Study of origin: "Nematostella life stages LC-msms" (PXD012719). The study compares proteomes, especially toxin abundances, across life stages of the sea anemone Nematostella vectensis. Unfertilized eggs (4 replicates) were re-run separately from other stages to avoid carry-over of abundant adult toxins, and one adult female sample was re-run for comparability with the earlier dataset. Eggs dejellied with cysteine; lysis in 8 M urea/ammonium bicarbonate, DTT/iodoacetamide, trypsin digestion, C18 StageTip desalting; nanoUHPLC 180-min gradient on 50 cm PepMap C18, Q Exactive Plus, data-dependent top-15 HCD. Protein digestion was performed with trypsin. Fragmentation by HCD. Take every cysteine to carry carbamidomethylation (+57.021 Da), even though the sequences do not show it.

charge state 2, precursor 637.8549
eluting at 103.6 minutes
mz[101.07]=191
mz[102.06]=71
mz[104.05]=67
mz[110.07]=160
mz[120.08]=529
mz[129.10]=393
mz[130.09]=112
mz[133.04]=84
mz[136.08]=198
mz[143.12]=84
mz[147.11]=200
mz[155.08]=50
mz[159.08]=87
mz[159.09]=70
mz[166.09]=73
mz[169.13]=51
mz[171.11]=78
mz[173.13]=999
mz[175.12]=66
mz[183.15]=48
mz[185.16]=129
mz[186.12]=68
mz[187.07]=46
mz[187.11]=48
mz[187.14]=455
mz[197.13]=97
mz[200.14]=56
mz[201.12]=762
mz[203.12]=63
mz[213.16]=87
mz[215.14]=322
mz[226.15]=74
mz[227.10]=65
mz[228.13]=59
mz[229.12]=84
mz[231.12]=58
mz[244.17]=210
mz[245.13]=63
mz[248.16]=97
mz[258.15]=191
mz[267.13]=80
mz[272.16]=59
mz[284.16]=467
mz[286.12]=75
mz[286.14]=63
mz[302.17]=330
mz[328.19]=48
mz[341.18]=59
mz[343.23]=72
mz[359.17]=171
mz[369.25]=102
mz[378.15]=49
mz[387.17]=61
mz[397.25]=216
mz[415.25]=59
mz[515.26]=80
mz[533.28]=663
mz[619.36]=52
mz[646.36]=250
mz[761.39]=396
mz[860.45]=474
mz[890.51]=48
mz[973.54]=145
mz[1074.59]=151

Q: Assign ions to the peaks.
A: 173.13 a(2)+, 201.12 b(2)+, 533.28 y(5)+, 860.45 y(8)+, 284.16 b(3)-H2O+, 187.14 LT-CO internal, 761.39 y(7)+, 129.10 y(1)-H2O+, 302.17 b(3)+, 215.14 LT internal, 646.36 y(6)+, 397.25 b(4)-H2O+, 147.11 y(1)+, 1074.59 y(10)+, 973.54 y(9)+, 185.16 LV-CO internal, 130.09 y(1)-NH3+, 248.16 y(2)+, 197.13 LT-H2O internal, 213.16 LV internal, 229.12 DL internal, 515.26 y(5)-H2O+, 104.05 immonium M, 387.17 PGMT internal, 415.25 b(4)+, 155.08 PG internal, 328.19 LVD internal

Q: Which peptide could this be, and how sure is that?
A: {"SLTLVDLPGMTK": "confident"}

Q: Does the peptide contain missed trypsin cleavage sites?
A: It has none.